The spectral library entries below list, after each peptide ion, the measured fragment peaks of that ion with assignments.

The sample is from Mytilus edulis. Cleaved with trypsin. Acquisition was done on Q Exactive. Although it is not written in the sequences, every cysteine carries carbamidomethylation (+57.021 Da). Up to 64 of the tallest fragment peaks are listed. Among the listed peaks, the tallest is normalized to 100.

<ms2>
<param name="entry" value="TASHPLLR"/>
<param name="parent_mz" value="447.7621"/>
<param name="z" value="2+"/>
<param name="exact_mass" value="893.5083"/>
<mz>70.066 72.081 74.061 84.045 84.081 86.097 87.056 88.040 101.071 102.055 104.053 110.072 113.071 127.086 129.102 130.050 130.087 133.043 141.066 145.097 147.113 158.093 159.076 166.062 173.092 175.119 179.092 187.071 187.144 197.103 208.072 209.140 211.144 212.103 220.107 225.098 226.616 231.098 237.135 240.134 241.082 244.165 260.196 271.177 275.208 309.197 318.203 340.161 351.177 352.714 361.027 369.186 379.173 397.182 397.238 398.718 401.286 481.313 498.340 537.242 604.304 635.402 659.370 722.429</mz>
<h>33 4 23 31 40 18 6 4 8 29 9 55 7 10 48 6 12 2 9 28 17 6 10 7 14 20 5 5 5 10 2 4 5 4 2 17 2 2 11 7 6 5 7 2 2 4 11 4 4 4 2 6 4 5 6 2 4 7 100 4 6 8 5 19</h>
<label>"P immonium" "" "a(1)" "" "" "L/I immonium" "" "" "" "" "" "H immonium" "" "" "" "" "" "" "int(AS-H2O)" "a(2)" "" "y(1)-NH3" "int(AS)" "" "b(2)" "y(1)" "" "" "" "int(SH-CO)" "" "" "int(PL)" "" "" "int(SH)" "" "" "" "" "" "" "" "y(2)-NH3" "" "" "y(5) 2+" "" "" "y(6)-H2O 2+" "" "a(4)" "b(4)-H2O" "b(4)" "y(7) 2+" "" "y(3)" "y(4)-NH3" "y(4)" "" "" "y(5)" "" "y(6)"</label>
</ms2>
P(correct): 99%

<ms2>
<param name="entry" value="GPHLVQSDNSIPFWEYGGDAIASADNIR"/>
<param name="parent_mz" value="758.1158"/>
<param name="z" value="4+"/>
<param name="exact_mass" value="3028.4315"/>
<mz>215.139 217.133 218.058 221.091 245.128 263.102 284.138 288.202 304.131 313.113 317.128 322.138 343.272 402.243 405.222 431.209 455.263 481.743 504.289 509.242 517.268 518.244 560.248 588.309 616.365 619.343 663.313 675.340 712.359 717.412 723.307 728.356 746.376 749.392 752.341 792.373 812.455 830.511 831.504 847.435 859.456 865.419 875.431 909.514 930.488 931.541 952.384 959.957 960.457 962.476 1017.477 1023.420 1025.416 1028.557 1035.481 1046.571 1069.535 1102.550 1141.599 1148.566 1159.562 1193.627 1322.627 1351.699</mz>
<h>10 14 20 18 17 7 16 12 8 7 27 12 7 28 13 20 19 14 14 13 15 13 30 22 7 21 6 80 14 42 13 6 100 7 16 12 14 22 6 6 18 15 7 26 18 44 18 12 18 20 24 14 12 7 31 51 14 13 7 27 31 30 21 16</h>
<label>"" "int(PF-CO)" "" "" "int(PF)" "" "" "y(2)" "" "" "" "" "" "y(3)" "b(4)" "int(PFW)" "" "" "b(5)" "b(10)-H2O 2+" "y(4)" "b(10) 2+" "int(PFWE)" "y(5)" "" "" "" "y(6)" "" "" "int(PFWEY)" "y(7)-H2O" "y(7)" "" "" "" "" "" "" "" "y(8)" "" "" "" "y(9)" "" "" "" "" "" "b(10)-H2O" "" "" "" "b(10)" "" "" "y(11)" "" "b(11)" "y(12)" "" "y(13)" ""</label>
</ms2>
P(correct): 99%

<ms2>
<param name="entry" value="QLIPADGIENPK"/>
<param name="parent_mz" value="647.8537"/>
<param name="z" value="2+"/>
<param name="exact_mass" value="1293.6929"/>
<mz>91.054 101.071 102.055 110.071 115.086 120.080 129.066 129.102 130.086 133.060 136.075 141.102 147.112 159.091 167.081 169.096 169.132 171.112 173.127 175.118 185.091 187.144 196.144 197.128 199.107 200.139 201.124 214.154 215.138 216.097 224.139 226.117 227.102 240.133 242.149 244.092 244.164 248.084 256.164 258.090 272.170 276.078 284.122 294.178 310.174 341.143 341.182 355.235 358.207 470.737 526.761 583.270 600.366 657.356 697.312 748.390 772.375 799.467 820.403 870.497 940.472 955.461 1052.519 1053.557</mz>
<h>7 17 19 34 8 36 8 100 31 18 70 8 35 6 8 13 8 6 8 28 14 7 14 35 6 16 6 53 7 7 38 8 8 6 53 6 19 14 8 7 6 17 9 7 16 15 8 26 14 24 18 6 14 18 14 6 18 7 6 15 77 7 32 8</h>
<label>"" "a(1)" "E immonium" "" "" "" "" "y(1)-H2O" "y(1)-NH3" "" "" "" "y(1)" "" "" "" "" "" "" "" "" "" "" "" "" "" "" "a(2)" "" "" "b(2)-H2O" "" "" "" "b(2)" "int(ADG)" "y(2)" "" "" "" "" "" "int(PAD)" "" "" "int(ENP)" "y(3)-NH3" "b(3)" "y(3)" "y(9) 2+" "" "int(PADGIE)" "" "y(6)" "" "" "y(7)" "" "" "" "y(9)" "" "" "y(10)"</label>
</ms2>
P(correct): 99%

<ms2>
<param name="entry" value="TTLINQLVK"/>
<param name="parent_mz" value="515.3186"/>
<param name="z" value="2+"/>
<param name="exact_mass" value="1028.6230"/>
<mz>72.081 74.060 84.045 84.081 86.097 87.055 88.039 101.071 102.055 110.071 112.076 120.080 129.102 130.086 133.042 136.075 141.102 147.112 157.096 158.092 159.091 169.133 173.128 175.105 175.121 185.091 187.143 195.087 197.128 199.107 199.180 201.122 203.102 215.139 218.059 227.102 235.142 243.108 246.180 272.174 288.202 298.176 356.192 358.150 359.263 389.250 411.246 423.211 469.276 471.234 487.325 502.333 573.371 601.365 602.359 608.326 617.356 672.439 714.447 724.383 798.416 815.366 827.533 874.364</mz>
<h>38 18 16 36 100 7 8 7 9 33 6 29 47 54 5 38 4 21 14 5 10 8 5 24 18 19 10 5 6 6 11 6 16 5 4 9 4 13 6 8 3 10 20 7 5 8 5 5 8 6 3 15 19 19 8 5 5 6 21 8 5 3 19 6</h>
<label>"V immonium" "a(1)" "Q-NH3 immonium" "K-NH3 immonium" "L/I immonium" "N immonium" "" "Q immonium" "" "" "" "" "y(1)-H2O" "y(1)-NH3" "" "" "" "y(1)" "" "" "" "" "" "a(2)" "" "b(2)-H2O" "int(TL-CO)" "" "int(TL-H2O)" "" "" "" "b(2)" "int(TL)" "" "" "" "int(NQ)" "y(2)" "" "" "b(3)-H2O" "int(INQ)" "" "y(3)" "" "" "" "int(LINQ)" "" "y(4)" "" "" "y(5)" "" "" "" "" "y(6)" "" "" "" "y(7)" ""</label>
</ms2>
P(correct): 99%

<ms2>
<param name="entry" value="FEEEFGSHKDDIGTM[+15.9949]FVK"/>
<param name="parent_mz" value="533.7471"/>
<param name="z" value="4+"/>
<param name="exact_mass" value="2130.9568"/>
<mz>147.113 159.091 175.118 185.092 185.164 186.091 195.075 197.127 201.123 213.086 219.148 231.096 239.094 241.081 246.180 249.123 259.092 262.151 277.117 306.110 370.124 393.249 400.193 406.158 414.192 419.191 434.193 474.303 476.284 487.711 490.732 514.703 537.258 540.281 562.265 573.368 594.264 603.292 625.292 630.280 634.355 640.267 641.329 647.373 655.308 687.299 690.320 698.354 704.401 712.329 718.324 736.441 740.312 767.383 768.387 779.390 787.337 799.379 837.374 838.381 856.393 955.455 977.489 980.466</mz>
<h>20 12 17 10 18 17 8 11 26 18 12 15 5 16 12 63 10 19 23 5 10 15 9 5 10 14 5 30 10 13 8 8 5 11 12 8 12 13 18 5 35 10 10 16 10 9 11 32 9 5 10 23 15 9 14 10 12 13 17 20 100 12 8 11</h>
<label>"y(1)" "" "" "" "" "" "" "y(3) 2+" "" "" "" "" "" "" "y(2)" "a(2)" "" "" "b(2)" "int(GTM[+15.9949])" "" "y(3)" "" "b(3)" "" "int(IGTM[+15.9949])" "" "" "y(4)-CH4SO" "" "" "" "" "y(4)" "" "" "" "" "" "" "y(6)-CH4SO" "" "y(5)" "" "" "" "" "y(6)" "" "" "" "" "" "y(14)-CH4SO 2+" "" "" "" "y(14) 2+" "" "" "" "" "y(9)-CH4SO" ""</label>
</ms2>
P(correct): 99%